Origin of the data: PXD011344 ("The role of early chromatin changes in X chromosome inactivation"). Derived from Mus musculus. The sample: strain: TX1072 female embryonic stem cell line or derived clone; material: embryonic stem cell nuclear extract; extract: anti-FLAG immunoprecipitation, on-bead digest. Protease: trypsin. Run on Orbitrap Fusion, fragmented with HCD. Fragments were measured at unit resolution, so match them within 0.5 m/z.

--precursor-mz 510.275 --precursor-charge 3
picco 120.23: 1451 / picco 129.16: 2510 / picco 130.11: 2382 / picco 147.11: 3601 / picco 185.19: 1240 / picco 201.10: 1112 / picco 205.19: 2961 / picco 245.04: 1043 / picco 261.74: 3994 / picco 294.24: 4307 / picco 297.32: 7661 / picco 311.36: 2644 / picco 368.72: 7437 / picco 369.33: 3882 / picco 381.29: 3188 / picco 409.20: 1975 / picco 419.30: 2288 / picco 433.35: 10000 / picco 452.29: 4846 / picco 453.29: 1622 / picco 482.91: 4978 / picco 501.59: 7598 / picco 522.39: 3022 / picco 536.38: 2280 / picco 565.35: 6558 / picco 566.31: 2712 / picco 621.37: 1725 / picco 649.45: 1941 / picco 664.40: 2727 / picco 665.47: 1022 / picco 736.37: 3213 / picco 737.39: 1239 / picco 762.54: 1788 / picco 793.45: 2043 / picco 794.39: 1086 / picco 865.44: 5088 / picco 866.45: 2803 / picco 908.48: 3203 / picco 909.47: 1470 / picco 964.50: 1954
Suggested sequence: HRDLVDEVLASFK
Confidence in the match: near certain, 99%
Molecular formula: C68H109N19O21
Intensity explained: 74%
Cleavages seen: 10 of 12
Protein match: Ubiquitin carboxyl-terminal hydrolase 53 (Usp53, P15975)
Protein's organism: Mus musculus
Precursor neutral mass: 1527.803 Da
Order taken from the database: H1-D3
Fragment matches:
picco 120.23: 1451 immonium F / picco 129.16: 2510 y1-18 / picco 130.11: 2382 unknown / picco 147.11: 3601 y1 / picco 185.19: 1240 unknown / picco 201.10: 1112 unknown / picco 205.19: 2961 b3(2+) / picco 245.04: 1043 unknown / picco 261.74: 3994 b4(2+) / picco 294.24: 4307 y2 / picco 297.32: 7661 unknown / picco 311.36: 2644 b5(2+) / picco 368.72: 7437 b6(2+) / picco 369.33: 3882 unknown / picco 381.29: 3188 y3 / picco 409.20: 1975 b3 / picco 419.30: 2288 unknown / picco 433.35: 10000 b7(2+) / picco 452.29: 4846 y4 / picco 453.29: 1622 y4 13C / picco 482.91: 4978 b8(2+) / picco 501.59: 7598 unknown / picco 522.39: 3022 b4 / picco 536.38: 2280 unknown / picco 565.35: 6558 y5 / picco 566.31: 2712 y5 13C / picco 621.37: 1725 b5 / picco 649.45: 1941 unknown / picco 664.40: 2727 y6 / picco 665.47: 1022 y6 13C / picco 736.37: 3213 b6 / picco 737.39: 1239 b6 13C / picco 762.54: 1788 unknown / picco 793.45: 2043 y7 / picco 794.39: 1086 y7 13C / picco 865.44: 5088 b7 / picco 866.45: 2803 b7 13C / picco 908.48: 3203 y8 / picco 909.47: 1470 y8 13C / picco 964.50: 1954 b8